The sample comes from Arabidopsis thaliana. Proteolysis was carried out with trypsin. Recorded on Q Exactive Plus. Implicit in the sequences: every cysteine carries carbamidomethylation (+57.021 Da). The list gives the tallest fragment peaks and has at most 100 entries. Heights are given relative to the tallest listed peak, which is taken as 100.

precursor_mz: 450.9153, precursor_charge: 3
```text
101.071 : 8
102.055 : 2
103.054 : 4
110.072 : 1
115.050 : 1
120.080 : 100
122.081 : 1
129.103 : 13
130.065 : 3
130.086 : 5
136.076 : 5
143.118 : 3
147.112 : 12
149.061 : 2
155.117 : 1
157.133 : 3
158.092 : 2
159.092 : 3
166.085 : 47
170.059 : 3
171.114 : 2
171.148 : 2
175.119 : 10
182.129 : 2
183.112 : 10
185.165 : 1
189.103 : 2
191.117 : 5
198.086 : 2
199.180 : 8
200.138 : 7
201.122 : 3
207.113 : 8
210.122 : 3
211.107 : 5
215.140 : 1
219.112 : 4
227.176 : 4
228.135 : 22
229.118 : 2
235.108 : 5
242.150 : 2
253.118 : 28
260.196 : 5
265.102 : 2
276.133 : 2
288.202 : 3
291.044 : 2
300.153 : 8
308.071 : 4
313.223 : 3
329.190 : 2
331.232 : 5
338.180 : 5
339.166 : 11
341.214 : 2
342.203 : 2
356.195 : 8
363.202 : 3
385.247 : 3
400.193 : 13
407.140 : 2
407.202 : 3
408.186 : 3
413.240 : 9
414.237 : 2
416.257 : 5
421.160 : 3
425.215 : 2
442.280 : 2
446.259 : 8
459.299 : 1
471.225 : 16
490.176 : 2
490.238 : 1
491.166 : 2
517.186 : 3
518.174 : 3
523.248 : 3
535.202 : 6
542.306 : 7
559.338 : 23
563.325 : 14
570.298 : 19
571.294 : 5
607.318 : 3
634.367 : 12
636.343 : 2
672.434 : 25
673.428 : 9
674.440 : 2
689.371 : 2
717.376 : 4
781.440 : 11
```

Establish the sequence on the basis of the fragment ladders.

The uncharged mass of the precursor at m/z 450.9153 (3+) is 1349.724 Da.

y fragments, read from the C-terminus, starting with one water and one proton (19.018):
y1 175.119: +156.101 = R
y2 288.202: +113.083 = L/I
y3 416.257: +128.055 = Q
y4 563.325: +147.068 = F
y5 634.367: +71.042 = A
y6 781.440: +147.073 = F
MH+ - last y ion: 569.29 = an unassigned stretch

The b-ion series, read from the N-terminus, with a start of 1.007 (one proton):
b? 400.193: +399.186 = an unassigned stretch
b? 471.225: +71.032 = A
b? 570.298: +99.073 = V
b? 717.376: +147.078 = F

Sequence with mass gaps: (399.186 Da)AVFAFQLR. Mass does not tell L from I, so L stands for either.

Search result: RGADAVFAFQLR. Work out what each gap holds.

RGAD accounts for the 399.186 gap (calc. 399.187).
Calculated mass 1349.720 Da; observed 1349.724 Da.

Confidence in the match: 0.99
Identified fragments:
imm Q 101.071
imm F 120.080
y1-NH3 158.092
y1 175.119
y2 288.202
y9³⁺ 356.195
b4 400.193
y3 416.257
b5 471.225
a6 542.306
y4 563.325
b6 570.298
y5 634.367
a7 689.371
b7 717.376
y6 781.440